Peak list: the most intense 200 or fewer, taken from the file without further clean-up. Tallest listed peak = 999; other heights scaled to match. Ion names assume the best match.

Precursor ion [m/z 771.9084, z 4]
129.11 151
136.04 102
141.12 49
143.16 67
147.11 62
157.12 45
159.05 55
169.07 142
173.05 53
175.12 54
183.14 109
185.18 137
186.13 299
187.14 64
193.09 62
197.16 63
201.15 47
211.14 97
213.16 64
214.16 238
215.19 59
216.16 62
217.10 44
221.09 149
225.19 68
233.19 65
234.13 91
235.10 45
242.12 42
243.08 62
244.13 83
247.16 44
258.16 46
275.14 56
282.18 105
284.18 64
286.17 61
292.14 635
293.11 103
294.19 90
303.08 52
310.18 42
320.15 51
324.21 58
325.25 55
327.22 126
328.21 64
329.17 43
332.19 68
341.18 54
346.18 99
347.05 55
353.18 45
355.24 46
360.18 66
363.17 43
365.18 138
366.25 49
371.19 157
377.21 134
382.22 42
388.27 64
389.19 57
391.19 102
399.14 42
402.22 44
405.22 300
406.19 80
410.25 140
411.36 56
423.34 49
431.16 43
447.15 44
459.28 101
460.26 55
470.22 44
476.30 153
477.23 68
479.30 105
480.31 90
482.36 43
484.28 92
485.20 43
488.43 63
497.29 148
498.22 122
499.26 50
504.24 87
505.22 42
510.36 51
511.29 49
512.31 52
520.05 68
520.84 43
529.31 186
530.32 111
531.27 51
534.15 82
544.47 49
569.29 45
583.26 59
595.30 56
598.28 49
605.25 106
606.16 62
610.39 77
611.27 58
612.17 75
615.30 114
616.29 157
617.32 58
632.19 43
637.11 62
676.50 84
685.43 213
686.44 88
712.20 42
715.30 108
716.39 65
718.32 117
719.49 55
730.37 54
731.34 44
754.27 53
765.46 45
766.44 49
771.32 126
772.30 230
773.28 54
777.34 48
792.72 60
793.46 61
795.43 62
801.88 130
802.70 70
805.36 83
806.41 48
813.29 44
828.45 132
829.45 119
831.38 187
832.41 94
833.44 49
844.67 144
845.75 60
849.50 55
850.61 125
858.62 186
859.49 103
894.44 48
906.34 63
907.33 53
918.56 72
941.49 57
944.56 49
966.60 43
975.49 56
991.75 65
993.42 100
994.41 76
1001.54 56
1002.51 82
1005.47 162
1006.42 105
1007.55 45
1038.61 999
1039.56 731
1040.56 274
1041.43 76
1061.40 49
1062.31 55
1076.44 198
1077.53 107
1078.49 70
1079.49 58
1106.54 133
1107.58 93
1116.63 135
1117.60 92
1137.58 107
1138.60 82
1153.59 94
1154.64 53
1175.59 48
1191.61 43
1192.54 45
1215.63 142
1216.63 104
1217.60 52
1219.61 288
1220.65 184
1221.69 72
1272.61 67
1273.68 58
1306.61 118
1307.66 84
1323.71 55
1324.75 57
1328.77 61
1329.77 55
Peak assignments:
147.11  y1
234.13  y2
371.19  y3
186.13  y3++
484.28  y4
615.30  y5
730.37  y6
831.38  y7
1005.47  y9
1076.44  y10
1175.59  y11
1272.61  y12
685.43  y13++
595.30  b5
805.36  b7
906.34  b8
993.42  b9
497.29  b9++
1106.54  b10
1219.61  b11
1306.61  b12
801.88  b15++
858.62  b16++
129.11  y1-H2O
216.16  y2-H2O
353.18  y3-H2O
806.41  b7 iso1
832.41  y7 iso1
994.41  b9 iso1
1006.42  y9 iso1
1077.53  y10 iso1
1107.58  b10 iso1
1220.65  b11 iso1
1273.68  y12 iso1
1307.66  b12 iso1
Leading candidate: (pyro)-QDDRPPLTSLLSKPAIPPVASSTDMLHSK - 99%
Modified residues: cyclisation to pyroglutamate on the N-terminus; Chemical formula: C135H222N36O44S; Monoisotopic mass: 3083.5961 Da; Share of listed intensity explained: 22%; Source protein: Cytoskeleton-associated protein 5 (Ckap5, A2AGT5); Location: 1953-1981; Observed mass: 3083.604 Da; Order taken from the database: Q1-P5, P6-L7, K13-A15

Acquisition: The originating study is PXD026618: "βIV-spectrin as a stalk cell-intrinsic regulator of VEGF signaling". Taxon: Mus musculus. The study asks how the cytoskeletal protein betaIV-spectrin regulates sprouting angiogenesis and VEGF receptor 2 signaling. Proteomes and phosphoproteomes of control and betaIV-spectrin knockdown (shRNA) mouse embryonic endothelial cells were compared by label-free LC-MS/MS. The sample: material: endothelial cells. Mass spectrometer used: Orbitrap Fusion Lumos. Fragment m/z values are accurate only to about 0.5.